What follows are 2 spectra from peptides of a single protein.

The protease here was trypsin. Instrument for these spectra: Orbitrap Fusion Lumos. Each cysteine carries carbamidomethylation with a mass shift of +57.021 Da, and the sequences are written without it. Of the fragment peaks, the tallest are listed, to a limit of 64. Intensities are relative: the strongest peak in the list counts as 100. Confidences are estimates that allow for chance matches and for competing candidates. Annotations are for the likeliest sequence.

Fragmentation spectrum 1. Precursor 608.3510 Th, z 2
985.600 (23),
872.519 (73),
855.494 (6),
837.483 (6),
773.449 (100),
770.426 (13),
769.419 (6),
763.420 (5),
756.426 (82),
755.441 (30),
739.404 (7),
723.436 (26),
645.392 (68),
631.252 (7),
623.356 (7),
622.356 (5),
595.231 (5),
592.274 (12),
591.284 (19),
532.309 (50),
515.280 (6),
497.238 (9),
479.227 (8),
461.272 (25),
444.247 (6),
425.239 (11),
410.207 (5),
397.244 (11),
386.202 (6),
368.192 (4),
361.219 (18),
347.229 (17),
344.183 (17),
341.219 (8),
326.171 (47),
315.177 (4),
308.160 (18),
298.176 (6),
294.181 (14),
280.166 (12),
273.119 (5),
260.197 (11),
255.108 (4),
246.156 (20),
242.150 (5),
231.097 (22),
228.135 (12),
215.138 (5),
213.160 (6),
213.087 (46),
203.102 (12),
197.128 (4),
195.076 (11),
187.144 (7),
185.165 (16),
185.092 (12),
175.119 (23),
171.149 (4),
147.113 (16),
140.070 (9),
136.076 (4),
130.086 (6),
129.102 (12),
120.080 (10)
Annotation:
129.102	y1-18
130.086	y1-17
147.113	y1
185.165	int(LV-28)
187.144	int(TL-28)
197.128	int(TL-18)
203.102	a2
213.087	b2-18
213.160	int(LV)
215.138	int(TL)
228.135	int(VQ)
231.097	b2
242.150	int(QL)
255.108	int(ANS-18)
260.197	y2
273.119	int(ANS)
326.171	b3-18
341.219	int(LVQ)
344.183	b3
347.229	y3
386.202	int(LANS)
425.239	b4-18
444.247	y4-17
461.272	y4
515.280	y5-17
532.309	y5
645.392	y6
756.426	y7-17
773.449	y7
855.494	y8-17
872.519	y8
985.600	y9
Proposed peptide: ETLVQLANSLK (prob. 99%)

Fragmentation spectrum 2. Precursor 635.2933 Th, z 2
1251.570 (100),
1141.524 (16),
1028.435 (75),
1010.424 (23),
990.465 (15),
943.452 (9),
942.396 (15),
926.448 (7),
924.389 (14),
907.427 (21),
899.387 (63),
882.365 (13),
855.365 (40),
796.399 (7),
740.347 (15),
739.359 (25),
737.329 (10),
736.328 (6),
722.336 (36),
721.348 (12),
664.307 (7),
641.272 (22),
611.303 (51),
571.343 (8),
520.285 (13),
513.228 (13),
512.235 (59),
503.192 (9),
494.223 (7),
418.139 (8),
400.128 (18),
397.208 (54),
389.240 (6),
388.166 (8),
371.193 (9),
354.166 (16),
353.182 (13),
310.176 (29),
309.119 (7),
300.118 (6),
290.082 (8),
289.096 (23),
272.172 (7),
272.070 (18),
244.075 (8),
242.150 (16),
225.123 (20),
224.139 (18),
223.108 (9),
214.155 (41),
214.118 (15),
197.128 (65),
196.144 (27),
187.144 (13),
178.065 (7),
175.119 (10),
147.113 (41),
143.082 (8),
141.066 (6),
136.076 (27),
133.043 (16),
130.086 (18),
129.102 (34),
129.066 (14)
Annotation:
129.102	y1-18
130.086	y1-17
133.043	C(cam) immonium
136.076	Y immonium
147.113	y1
214.155	a2
224.139	b2-18
225.123	b2-17
242.150	b2
272.070	int(EC-18)
289.096	int(CQ)
290.082	int(EC)
310.176	y2
353.182	b3-18
354.166	b3-17
371.193	b3
388.166	int(CQV)
397.208	y3
400.128	int(ECQ-18)
418.139	int(ECQ)
494.223	y4-18
503.192	int(CQVD)
512.235	y4
611.303	y5
641.272	b5-18
721.348	y6-18
722.336	y6-17
739.359	y6
855.365	b7-18
882.365	y7-17
899.387	y7
942.396	b8-18
1010.424	y8-18
1028.435	y8
1141.524	y9
Proposed peptide: QLECQVDSYK (prob. 99%)

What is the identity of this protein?
Coiled-coil domain-containing protein 40 (g.30339, A0A1B6F188, Cuerna arida).

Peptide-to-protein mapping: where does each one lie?
QLECQVDSYK (293-302), ETLVQLANSLK (345-355).

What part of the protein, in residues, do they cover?
Coverage by residue: 21 of 789 (3%).